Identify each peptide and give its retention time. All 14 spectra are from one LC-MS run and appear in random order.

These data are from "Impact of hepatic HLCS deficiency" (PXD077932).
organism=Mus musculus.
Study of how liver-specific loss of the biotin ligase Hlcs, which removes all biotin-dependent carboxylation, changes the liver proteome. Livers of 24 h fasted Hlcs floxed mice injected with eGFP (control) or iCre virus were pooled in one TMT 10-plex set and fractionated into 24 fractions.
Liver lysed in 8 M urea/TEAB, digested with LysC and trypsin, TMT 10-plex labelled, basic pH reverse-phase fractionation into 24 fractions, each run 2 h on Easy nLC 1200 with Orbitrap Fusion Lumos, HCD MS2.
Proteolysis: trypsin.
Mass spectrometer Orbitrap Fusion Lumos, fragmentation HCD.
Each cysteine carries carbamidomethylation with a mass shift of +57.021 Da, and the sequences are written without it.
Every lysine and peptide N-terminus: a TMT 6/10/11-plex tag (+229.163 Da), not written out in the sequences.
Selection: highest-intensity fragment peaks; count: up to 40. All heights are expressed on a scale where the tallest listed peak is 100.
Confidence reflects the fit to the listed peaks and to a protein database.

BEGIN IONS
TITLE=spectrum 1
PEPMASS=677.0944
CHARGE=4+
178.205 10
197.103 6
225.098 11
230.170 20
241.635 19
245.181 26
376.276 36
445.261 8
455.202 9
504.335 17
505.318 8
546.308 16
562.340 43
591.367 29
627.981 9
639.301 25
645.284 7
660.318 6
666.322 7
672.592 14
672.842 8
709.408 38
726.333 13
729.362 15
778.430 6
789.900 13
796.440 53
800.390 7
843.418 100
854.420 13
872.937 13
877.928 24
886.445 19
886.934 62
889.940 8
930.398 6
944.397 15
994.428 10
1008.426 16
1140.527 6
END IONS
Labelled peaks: 843.418 b13 2+; 886.934 b14 2+; 796.440 y5; 562.340 y3; 709.408 y4; 376.276 y1; 877.928 b14-H2O 2+; 230.170 whole tag; 886.445 b6; 546.308 b3; 729.362 b11 2+; 672.592 precursor-H2O 4+; 225.098 int SH; 672.842 precursor-NH3 4+; 505.318 y2; 445.261 b2; 666.322 b16 3+; 778.430 y5-H2O; 197.103 int SH-CO
Potential peptides:
#1 SQTPQDTNRAEIDSHSFGEK (near certain, 99%)
RT (min): 39.7

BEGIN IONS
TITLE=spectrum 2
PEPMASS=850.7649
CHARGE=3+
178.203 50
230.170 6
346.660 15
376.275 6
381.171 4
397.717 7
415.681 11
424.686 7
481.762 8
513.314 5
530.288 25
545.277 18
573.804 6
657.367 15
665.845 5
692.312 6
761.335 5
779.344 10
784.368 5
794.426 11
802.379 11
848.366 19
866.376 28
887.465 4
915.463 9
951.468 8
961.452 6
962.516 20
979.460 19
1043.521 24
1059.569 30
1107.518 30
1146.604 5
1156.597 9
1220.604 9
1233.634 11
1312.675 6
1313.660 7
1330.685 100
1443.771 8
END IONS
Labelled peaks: 1330.685 y13; 1107.518 b8; 1059.569 y10; 866.376 b6; 530.288 y10 2+; 1043.521 b8-CH4SO; 962.516 y9; 979.460 b7; 848.366 b6-H2O; 545.277 b3; 657.367 y6; 1233.634 y12; 802.379 b6-CH4SO; 794.426 y7; 779.344 b5; 1156.597 b9-CH4SO; 915.463 b7-CH4SO; 1220.604 b9; 481.762 y9 2+; 951.468 a7; 1443.771 y14; 397.717 y7 2+; 1313.660 y13-NH3; 692.312 b4; 1312.675 y13-H2O; 961.452 b7-H2O; 230.170 whole tag; 573.804 y11 2+; 665.845 y13 2+; 761.335 b5-H2O; 1146.604 y11; 513.314 y4
Potential peptides:
#1 EADM(ox)SSIQIPSSPPAHGSPQLR (near certain, 99%)
RT (min): 50.2

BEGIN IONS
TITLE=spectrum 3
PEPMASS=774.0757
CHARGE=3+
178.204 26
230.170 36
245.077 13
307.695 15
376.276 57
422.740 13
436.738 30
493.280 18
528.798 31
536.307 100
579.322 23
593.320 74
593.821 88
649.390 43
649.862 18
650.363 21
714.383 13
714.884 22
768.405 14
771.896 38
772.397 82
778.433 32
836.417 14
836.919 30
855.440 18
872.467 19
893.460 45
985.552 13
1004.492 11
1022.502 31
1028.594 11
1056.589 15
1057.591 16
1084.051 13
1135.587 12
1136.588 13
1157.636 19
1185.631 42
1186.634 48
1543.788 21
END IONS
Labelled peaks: 536.307 y2; 593.821 b8 2+ isotope; 593.320 b8 2+; 376.276 y1; 1186.634 b8 isotope; 893.460 y5; 649.390 y3; 1185.631 b8; 771.896 b11 2+; 230.170 whole tag; 778.433 y4; 528.798 b7 2+; 1022.502 y6; 436.738 b5 2+; 714.884 b10 2+ isotope; 650.363 b9 2+ isotope; 1157.636 a8; 872.467 b5; 649.862 b9 2+; 493.280 b6 2+; 855.440 b5-NH3; 1057.591 b7 isotope; 1056.589 b7; 307.695 b3 2+; 836.417 b12 2+; 768.405 precursor-NH3 3+; 245.077 int DE; 985.552 b6; 714.383 b10 2+; 1136.588 y7 isotope; 1135.587 y7; 1004.492 y6-H2O; 1028.594 a7
Potential peptides:
#1 LRDEELAELEDELCK (near certain, 99%)
RT (min): 67.4

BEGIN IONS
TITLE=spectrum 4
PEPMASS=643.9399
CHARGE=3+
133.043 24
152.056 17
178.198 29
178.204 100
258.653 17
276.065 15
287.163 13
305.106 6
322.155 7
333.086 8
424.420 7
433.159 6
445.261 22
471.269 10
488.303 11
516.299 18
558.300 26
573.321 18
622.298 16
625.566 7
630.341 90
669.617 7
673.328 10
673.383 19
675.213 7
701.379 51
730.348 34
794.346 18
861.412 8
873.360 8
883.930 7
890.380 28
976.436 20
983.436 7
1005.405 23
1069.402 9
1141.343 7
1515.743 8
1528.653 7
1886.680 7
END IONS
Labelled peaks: 630.341 b5; 701.379 b6; 730.348 y7-CH4SO; 890.380 y8-CH4SO; 558.300 y5-CH4SO; 133.043 imm(C(cam)); 1005.405 y9-CH4SO; 445.261 b2; 976.436 b8; 673.383 a6; 573.321 b4; 794.346 y7; 516.299 b3; 622.298 y5; 488.303 a3; 471.269 y4-CH4SO; 673.328 y6-CH4SO; 1069.402 y9; 333.086 int DCG; 861.412 b7; 322.155 y2
Potential peptides:
#1 SQAGGACDCGDSNVM(ox)R (near certain, 99%)
RT (min): 17.3

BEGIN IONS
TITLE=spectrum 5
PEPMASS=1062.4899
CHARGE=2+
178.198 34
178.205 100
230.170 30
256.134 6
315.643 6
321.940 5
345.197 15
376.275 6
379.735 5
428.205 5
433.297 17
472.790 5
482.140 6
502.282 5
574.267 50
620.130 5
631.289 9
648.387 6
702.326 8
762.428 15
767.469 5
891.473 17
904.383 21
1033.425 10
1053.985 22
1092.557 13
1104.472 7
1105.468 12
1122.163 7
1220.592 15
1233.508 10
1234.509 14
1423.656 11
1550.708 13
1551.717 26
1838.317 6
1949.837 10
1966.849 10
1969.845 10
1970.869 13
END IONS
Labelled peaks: 574.267 b3; 230.170 whole tag; 1053.985 precursor-NH3 2+; 904.383 b7; 433.297 y2; 891.473 y7; 762.428 y6; 345.197 b1; 1220.592 y10; 1234.509 b10 isotope; 1550.708 y14; 1033.425 b8; 1233.508 b10; 631.289 b4; 702.326 b5; 1104.472 b9; 376.275 y1; 648.387 y4
Potential peptides:
#1 DNDGASDEAEEGGSQGK (near certain, 99%)
RT (min): 25.7

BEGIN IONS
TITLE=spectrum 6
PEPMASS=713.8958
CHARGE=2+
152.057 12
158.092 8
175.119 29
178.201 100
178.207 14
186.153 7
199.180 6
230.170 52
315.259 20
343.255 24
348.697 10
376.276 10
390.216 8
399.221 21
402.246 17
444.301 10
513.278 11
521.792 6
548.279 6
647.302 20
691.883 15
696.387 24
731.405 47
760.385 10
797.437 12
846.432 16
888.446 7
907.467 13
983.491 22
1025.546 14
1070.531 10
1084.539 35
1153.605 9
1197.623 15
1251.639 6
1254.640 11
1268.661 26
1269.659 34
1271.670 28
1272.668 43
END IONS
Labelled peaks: 230.170 whole tag; 731.405 y6; 1084.539 y9; 175.119 y1; 343.255 b1; 696.387 b4; 983.491 y8; 399.221 b5 2+; 315.259 a1; 402.246 y3; 846.432 y7; 1025.546 b7; 797.437 b5; 513.278 b7 2+; 444.301 b2; 1153.605 b8; 390.216 b5-H2O 2+; 158.092 y1-NH3
Potential peptides:
#1 LTHDTVEQVR (near certain, 99%)
RT (min): 32.3

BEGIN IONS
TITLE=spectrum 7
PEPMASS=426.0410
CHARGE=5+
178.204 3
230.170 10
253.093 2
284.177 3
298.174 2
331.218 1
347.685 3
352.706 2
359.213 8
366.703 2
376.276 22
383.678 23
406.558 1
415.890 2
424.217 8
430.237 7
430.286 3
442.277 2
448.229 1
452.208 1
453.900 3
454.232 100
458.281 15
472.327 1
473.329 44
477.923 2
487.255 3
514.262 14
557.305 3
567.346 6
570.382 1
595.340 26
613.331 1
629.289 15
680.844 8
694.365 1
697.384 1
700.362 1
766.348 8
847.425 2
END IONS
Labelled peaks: 454.232 b9 3+; 473.329 y2; 595.340 b3; 376.276 y1; 458.281 b2; 514.262 int DIRE; 230.170 whole tag; 680.844 b9 2+; 359.213 b1; 424.217 b5 2+; 567.346 a3; 487.255 b10 3+; 430.286 a2; 298.174 b3 2+; 253.093 int HD; 366.703 b4 2+; 847.425 b5; 415.890 b8 3+; 570.382 y3; 331.218 a1
Potential peptides:
#1 EVHHDIREDVPPPK (near certain, 99%)
RT (min): 35.0

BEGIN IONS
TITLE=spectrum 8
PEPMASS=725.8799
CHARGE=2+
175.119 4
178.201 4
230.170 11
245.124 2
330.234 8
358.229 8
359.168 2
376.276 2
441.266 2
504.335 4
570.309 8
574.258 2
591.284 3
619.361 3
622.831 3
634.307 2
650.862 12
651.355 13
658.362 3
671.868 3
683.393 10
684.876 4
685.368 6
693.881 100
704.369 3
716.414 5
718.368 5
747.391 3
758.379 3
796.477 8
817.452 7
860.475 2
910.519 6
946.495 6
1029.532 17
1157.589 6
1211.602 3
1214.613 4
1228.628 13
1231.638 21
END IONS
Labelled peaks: 693.881 precursor-CH4SO 2+; 1029.532 y9-CH4SO; 230.170 whole tag; 683.393 b4-CH4SO; 358.229 b1; 796.477 b5-CH4SO; 330.234 a1; 570.309 b3-CH4SO; 817.452 y7; 946.495 y8; 910.519 b6-CH4SO; 175.119 y1; 704.369 y6; 591.284 y5; 747.391 b4; 245.124 y2-NH3; 634.307 b3; 441.266 b2-CH4SO; 860.475 b5; 359.168 y3-NH3; 574.258 y5-NH3
Potential peptides:
#1 QM(ox)ELLNTNSR (near certain, 99%)
RT (min): 34.6

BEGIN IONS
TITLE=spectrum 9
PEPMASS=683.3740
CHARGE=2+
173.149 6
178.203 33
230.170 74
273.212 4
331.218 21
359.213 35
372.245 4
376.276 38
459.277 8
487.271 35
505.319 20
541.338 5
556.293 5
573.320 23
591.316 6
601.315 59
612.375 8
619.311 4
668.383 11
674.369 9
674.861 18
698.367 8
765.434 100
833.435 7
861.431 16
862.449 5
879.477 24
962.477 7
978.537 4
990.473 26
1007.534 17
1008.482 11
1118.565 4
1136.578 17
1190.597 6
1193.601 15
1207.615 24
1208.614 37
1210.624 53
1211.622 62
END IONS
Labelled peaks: 765.434 y4; 230.170 whole tag; 601.315 b3; 376.276 y1; 359.213 b1; 487.271 b2; 990.473 b6; 879.477 y5; 573.320 a3; 331.218 a1; 505.319 y2; 674.861 precursor-NH3 2+; 1007.534 y6; 861.431 b5; 668.383 y3; 674.369 precursor-H2O 2+; 698.367 b4; 459.277 a2; 833.435 a5; 962.477 a6; 862.449 y5-NH3
Potential peptides:
#1 EQNPYEK (near certain, 99%)
RT (min): 32.0

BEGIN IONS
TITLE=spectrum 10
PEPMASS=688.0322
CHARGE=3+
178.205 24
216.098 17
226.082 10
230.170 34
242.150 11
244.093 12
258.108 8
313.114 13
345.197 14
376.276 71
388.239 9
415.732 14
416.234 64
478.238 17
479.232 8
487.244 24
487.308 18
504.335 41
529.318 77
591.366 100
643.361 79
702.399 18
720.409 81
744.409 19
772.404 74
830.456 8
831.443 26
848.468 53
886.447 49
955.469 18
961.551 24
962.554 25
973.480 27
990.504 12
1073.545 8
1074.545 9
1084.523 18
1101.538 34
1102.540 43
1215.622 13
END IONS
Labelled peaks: 591.366 y3; 720.409 y4; 643.361 b4; 529.318 b3; 772.404 b5; 376.276 y1; 416.234 b2; 848.468 y5; 886.447 b6; 1102.540 b8 isotope; 504.335 y2; 1101.538 b8; 230.170 whole tag; 973.480 b7; 831.443 y5-NH3; 962.554 y6 isotope; 961.551 y6; 744.409 a5; 702.399 y4-H2O; 487.308 y2-NH3; 955.469 b7-H2O; 216.098 int SQ; 415.732 y5-H2O 2+; 345.197 b1; 244.093 int NE; 242.150 int QL; 226.082 int NE-H2O; 388.239 a2; 1074.545 a8 isotope; 258.108 int QE; 1073.545 a8; 830.456 y5-H2O
Potential peptides:
#1 DALNENSQLQESQK (near certain, 99%)
RT (min): 42.3

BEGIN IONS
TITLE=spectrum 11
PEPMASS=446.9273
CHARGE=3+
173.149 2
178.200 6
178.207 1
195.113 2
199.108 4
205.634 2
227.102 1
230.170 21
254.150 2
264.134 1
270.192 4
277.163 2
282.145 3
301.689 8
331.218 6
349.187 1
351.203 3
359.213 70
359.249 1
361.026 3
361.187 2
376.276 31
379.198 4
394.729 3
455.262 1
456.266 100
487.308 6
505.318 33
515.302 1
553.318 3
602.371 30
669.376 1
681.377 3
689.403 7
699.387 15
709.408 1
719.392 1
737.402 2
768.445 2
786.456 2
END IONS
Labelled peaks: 456.266 b2; 359.213 b1; 505.318 y2; 376.276 y1; 602.371 y3; 230.170 whole tag; 301.689 y3 2+; 689.403 y4; 331.218 a1; 487.308 y2-H2O; 199.108 int PE-CO; 379.198 int PPPS; 282.145 int PPS; 553.318 b3; 768.445 y5-H2O; 195.113 int PP; 737.402 b5; 786.456 y5; 264.134 int PPS-H2O; 227.102 int PE; 359.249 y1-NH3; 719.392 b5-H2O; 709.408 a5
Potential peptides:
#1 EPPPSPEK (near certain, 99%)
RT (min): 30.7

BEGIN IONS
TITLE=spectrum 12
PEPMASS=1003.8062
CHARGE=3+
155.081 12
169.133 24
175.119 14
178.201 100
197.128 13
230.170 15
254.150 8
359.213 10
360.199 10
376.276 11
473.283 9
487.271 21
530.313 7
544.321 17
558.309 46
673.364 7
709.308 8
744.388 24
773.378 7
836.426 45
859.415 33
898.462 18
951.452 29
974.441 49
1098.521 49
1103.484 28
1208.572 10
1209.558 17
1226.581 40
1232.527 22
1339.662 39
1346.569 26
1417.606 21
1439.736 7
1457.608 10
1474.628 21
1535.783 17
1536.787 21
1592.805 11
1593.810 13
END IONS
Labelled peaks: 1098.521 y9; 974.441 b6; 558.309 b3; 836.426 y7; 1226.581 y10; 1339.662 y11; 859.415 b5; 951.452 y8; 1103.484 b7; 1346.569 b9; 744.388 b4; 169.133 int PV-CO; 1232.527 b8; 487.271 b2; 1474.628 b11; 1536.787 y13 isotope; 1417.606 b10; 1535.783 y13; 1209.558 y10-NH3; 544.321 y5; 230.170 whole tag; 175.119 y1; 1593.810 y14 isotope; 197.128 int PV; 155.081 int GP; 1592.805 y14; 1457.608 b11-NH3; 359.213 b1; 1208.572 y10-H2O; 360.199 y3; 473.283 y4; 254.150 int GPV; 673.364 y6; 530.313 a3
Potential peptides:
#1 EQAWDDEENAGPVLQFDYEALANR (near certain, 99%)
RT (min): 70.9

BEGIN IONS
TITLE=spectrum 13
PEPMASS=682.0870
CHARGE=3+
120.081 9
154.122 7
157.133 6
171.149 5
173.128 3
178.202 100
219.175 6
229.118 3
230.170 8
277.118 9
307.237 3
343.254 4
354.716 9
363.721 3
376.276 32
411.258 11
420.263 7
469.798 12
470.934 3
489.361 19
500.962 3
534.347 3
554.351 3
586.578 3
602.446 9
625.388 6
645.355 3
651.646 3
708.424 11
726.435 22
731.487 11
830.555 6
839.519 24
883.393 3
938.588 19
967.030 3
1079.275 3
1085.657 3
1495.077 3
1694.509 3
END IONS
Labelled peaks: 376.276 y1; 839.519 b7; 726.435 b6; 489.361 y2; 938.588 b8; 731.487 y4; 708.424 b6-H2O; 277.118 int FE; 602.446 y3; 120.081 imm(F); 230.170 whole tag; 830.555 y5; 625.388 b5; 343.254 b1; 1085.657 b9; 229.118 int EV; 554.351 b4
Potential peptides:
#1 IPGGATLVFEVELLK (near certain, 99%)
RT (min): 80.4

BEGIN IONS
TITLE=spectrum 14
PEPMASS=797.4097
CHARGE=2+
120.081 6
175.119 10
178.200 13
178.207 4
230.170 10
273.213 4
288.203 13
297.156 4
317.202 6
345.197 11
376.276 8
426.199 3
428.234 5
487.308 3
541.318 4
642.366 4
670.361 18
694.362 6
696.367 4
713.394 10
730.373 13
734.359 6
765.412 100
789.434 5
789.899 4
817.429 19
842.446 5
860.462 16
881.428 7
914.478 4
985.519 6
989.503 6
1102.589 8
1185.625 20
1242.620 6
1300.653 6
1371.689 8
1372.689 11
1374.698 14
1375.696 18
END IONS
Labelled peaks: 765.412 precursor-CH4SO 2+; 1185.625 y10-CH4SO; 817.429 b5-CH4SO; 670.361 b4-CH4SO; 860.462 y7; 288.203 y2; 345.197 b1; 230.170 whole tag; 175.119 y1; 713.394 y6; 1102.589 y9; 881.428 b5; 985.519 b7-CH4SO; 317.202 a1; 120.081 imm(F); 1242.620 b9-CH4SO; 734.359 b4; 989.503 y8; 842.446 y7-H2O; 428.234 b2-CH4SO; 696.367 y6-NH3; 297.156 int PAQ; 914.478 b6-CH4SO; 541.318 b3-CH4SO; 426.199 int PAQE
Potential peptides:
#1 DM(ox)LEFPAQELR (near certain, 99%)
RT (min): 59.8